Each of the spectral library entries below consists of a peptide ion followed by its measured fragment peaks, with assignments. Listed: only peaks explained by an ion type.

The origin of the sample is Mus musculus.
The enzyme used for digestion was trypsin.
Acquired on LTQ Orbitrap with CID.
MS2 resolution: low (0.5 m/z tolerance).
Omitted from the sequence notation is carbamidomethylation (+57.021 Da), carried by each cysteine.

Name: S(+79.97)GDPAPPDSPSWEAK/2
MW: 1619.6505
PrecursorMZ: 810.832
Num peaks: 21
410.17 7 b5-98
437.22 5 b4
490.17 2 b5-18
507.98 23 b5
509.14 2 b5 13C
557.23 17 y10^2
632.25 3 y12-18^2
641.34 64 y12^2
698.81 4 y13^2
717.34 6 y6
761.95 38 prec-98^2
786.19 3 y7-18
904.20 4 b9
1016.47 3 y9
1017.28 1 y9 13C
1095.56 7 y10-18
1113.35 100 y10
1114.50 16 y10 13C
1281.46 3 y12
1305.51 1 b13-98
1403.35 3 b13
P(correct): 0.99

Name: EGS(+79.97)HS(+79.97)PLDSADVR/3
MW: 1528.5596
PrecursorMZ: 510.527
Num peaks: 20
274.15 56 y2
329.18 11 b6-98^2
389.24 42 y3
425.72 22 b7-18^2
434.73 26 b7^2
460.15 48 y4
478.12 61 prec-98^3
483.06 34 b8-18^2
492.35 100 b8^2
526.75 23 b9-18^2
547.27 83 y5
548.42 10 y5 13C
628.66 32 b11^2
629.32 16 b12-98^2
644.31 16 y6-18
662.29 61 y6
663.30 9 y6 13C
868.22 11 b7
965.23 11 b8-18
966.16 7 b8-18 13C
P(correct): 0.99

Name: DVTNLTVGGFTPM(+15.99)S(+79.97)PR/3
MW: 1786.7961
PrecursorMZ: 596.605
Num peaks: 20
187.01 6 a2
215.09 16 b2
342.23 17 y5^2
392.71 26 y6^2
502.92 6 b10^2
514.32 11 y9-18^2
523.29 19 y9^2
525.37 16 b5-18
543.22 15 b5
553.41 22 b11^2
572.64 6 y10^2
614.29 18 y11-18^2
623.52 8 y11^2
683.22 46 y5
726.29 6 b7-17
743.24 14 b7
766.33 6 y6-18
778.43 100 y14-18^2
784.31 7 y6
787.32 30 y14^2
P(correct): 0.98

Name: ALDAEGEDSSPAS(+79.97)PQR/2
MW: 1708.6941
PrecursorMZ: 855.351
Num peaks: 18
400.38 7 y3
567.31 8 y4
637.25 14 y6-98
686.33 16 b7
735.22 48 y6
754.20 7 y14-18^2
801.24 15 b8
802.18 9 b8 13C
806.64 100 prec-98^2
822.42 14 y7
888.21 11 b9
909.49 12 y8
975.16 36 b10
976.36 11 b10 13C
1024.30 7 y9
1112.28 5 y11-98
1210.26 21 y11
1212.53 11 b13-98
P(correct): 0.99